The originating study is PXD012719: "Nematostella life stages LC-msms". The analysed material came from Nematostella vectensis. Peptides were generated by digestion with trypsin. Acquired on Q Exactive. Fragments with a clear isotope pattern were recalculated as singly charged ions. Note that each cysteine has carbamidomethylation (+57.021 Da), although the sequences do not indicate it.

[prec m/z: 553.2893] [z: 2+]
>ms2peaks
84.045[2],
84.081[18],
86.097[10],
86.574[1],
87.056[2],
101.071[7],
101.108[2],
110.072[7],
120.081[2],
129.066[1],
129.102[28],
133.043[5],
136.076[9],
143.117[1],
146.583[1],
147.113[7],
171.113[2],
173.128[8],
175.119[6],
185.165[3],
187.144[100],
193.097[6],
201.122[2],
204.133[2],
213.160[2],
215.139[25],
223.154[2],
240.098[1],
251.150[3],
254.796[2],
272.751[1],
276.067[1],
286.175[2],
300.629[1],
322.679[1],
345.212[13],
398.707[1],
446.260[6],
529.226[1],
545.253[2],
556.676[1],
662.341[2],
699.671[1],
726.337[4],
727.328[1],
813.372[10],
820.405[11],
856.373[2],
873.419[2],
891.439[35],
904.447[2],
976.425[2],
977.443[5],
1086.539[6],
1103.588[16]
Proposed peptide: TIAGTTDTPTK (0.99)
PTMs: none
Monoisotopic mass: 1104.5663 Da
Share of listed intensity explained: 67%
Observed mass: 1104.564 Da
Order not fixed by the main ion series: T1-I2, G4-D7, P9-T10
Fragment matches: 147.113 y1, 345.212 y3, 446.260 y4, 820.405 y8, 891.439 y9, 215.139 b2, 286.175 b3, 129.102 y1-H2O, 187.144 a2, 101.071 AG-CO internal, 129.066 AG internal, 84.081 imm. K-NH3, 86.097 imm. L/I, 101.108 imm. K